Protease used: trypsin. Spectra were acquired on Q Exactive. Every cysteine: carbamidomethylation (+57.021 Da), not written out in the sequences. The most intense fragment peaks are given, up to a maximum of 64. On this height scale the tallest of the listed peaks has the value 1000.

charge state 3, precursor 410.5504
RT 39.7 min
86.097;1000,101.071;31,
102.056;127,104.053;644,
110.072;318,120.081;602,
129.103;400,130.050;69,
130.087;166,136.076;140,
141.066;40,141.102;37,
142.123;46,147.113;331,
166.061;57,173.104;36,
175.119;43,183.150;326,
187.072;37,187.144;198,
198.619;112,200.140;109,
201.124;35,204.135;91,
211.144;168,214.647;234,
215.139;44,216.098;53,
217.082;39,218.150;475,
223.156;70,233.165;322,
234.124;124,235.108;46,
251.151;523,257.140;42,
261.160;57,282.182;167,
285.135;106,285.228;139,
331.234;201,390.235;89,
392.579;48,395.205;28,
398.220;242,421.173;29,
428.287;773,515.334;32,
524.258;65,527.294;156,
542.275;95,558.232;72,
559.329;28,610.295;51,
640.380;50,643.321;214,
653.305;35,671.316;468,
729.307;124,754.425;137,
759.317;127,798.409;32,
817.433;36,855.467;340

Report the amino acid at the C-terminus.
K = lysine.

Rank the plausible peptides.
LHFSGEMPIAK
Estimated confidence: 0.99

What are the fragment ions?
147.113 -> y1, 218.150 -> y2, 331.234 -> y3, 428.287 -> y4, 214.647 -> y4 2+, 559.329 -> y5, 251.151 -> b2, 398.220 -> b3, 542.275 -> b5, 671.316 -> b6, 129.103 -> y1-H2O, 130.087 -> y1-NH3, 200.140 -> y2-H2O, 201.124 -> y2-NH3, 234.124 -> b4-H2O 2+, 524.258 -> b5-H2O, 653.305 -> b6-H2O, 223.156 -> a2, 643.321 -> a6, 183.150 -> PI-CO internal, 187.072 -> GE internal, 211.144 -> PI internal, 235.108 -> FS internal, 257.140 -> HF-CO internal, 282.182 -> PIA internal, 285.135 -> HF internal, 421.173 -> FSGE internal, 86.097 -> immonium L/I, 102.056 -> immonium E, 104.053 -> immonium M, 110.072 -> immonium H, 120.081 -> immonium F
Another precursor seems to contribute: LFITNIHGSVK (3+), giving 261.160 -> b2, 390.235 -> y4, 527.294 -> y5, 640.380 -> y6, 754.425 -> y7, 855.467 -> y8